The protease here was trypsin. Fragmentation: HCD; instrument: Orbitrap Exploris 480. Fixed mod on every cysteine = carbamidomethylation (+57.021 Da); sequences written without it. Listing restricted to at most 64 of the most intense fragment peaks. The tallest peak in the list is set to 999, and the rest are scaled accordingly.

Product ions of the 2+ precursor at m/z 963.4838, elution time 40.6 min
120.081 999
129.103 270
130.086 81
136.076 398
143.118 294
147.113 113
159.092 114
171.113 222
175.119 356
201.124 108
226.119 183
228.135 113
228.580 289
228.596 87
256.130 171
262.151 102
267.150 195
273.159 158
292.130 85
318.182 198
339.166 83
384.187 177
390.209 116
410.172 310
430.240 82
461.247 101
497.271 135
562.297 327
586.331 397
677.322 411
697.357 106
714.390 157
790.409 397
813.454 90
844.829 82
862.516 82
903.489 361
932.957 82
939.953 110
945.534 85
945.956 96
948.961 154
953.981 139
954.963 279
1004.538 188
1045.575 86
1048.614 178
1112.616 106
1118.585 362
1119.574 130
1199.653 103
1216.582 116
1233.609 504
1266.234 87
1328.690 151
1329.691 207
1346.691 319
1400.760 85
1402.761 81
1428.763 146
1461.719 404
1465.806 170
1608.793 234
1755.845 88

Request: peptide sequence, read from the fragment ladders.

The precursor m/z of 963.4838 at charge 2+ translates to a neutral mass of 1924.953 Da.

The y-ion series, read from the C-terminus, with a start of 19.018 (water plus a proton):
y1 175.119: +156.101 = R
y2 262.151: +87.032 = S
y? 390.209: +128.058 = possibly Q, or A + G (order not shown)
y? 461.247: +71.038 = A
y? 562.297: +101.050 = T
y? 677.322: +115.025 = D
y? 790.409: +113.087 = L/I
y? 903.489: +113.080 = L/I
y? 1004.538: +101.049 = T
y? 1118.585: +114.047 = N
y? 1233.609: +115.024 = D
y? 1346.691: +113.082 = L/I
y? 1461.719: +115.028 = D
y? 1608.793: +147.074 = F
y? 1755.845: +147.052 = F
Whole peptide (MH+) minus the last y ion: 170.12 = possibly A + V, or G + L/I (order not shown)

Stepping through the b ions from the N-terminus, beginning from a proton (1.007):
b2 171.113: +170.106 = possibly A + V, or G + L/I (order not shown)
b3 318.182: +147.069 = F

That gives [gap 170.106]FFDLDNTLLDTA[gap 128.058]SR; these steps do not settle the rest. Read L as L or I.

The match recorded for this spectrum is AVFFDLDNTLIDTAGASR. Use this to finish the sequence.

170.106: AV, 170.106 by calculation
128.058: GA, 128.059 by calculation
Calculated mass 1924.953 Da; observed 1924.953 Da.

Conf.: near certain
Labelled peaks: 120.081: immonium F | 143.118: a2 | 171.113: b2 | 175.119: y1 | 262.151: y2 | 318.182: b3 | 390.209: y4 | 410.172: internal FFD | 461.247: y5 | 562.297: y6 | 677.322: y7 | 790.409: y8 | 903.489: y9 | 954.963: precursor-NH3²⁺ | 1004.538: y10 | 1118.585: y11 | 1216.582: y12-NH3 | 1233.609: y12 | 1328.690: y13-H2O | 1329.691: y13-H2O iso1 | 1346.691: y13 | 1461.719: y14 | 1608.793: y15 | 1755.845: y16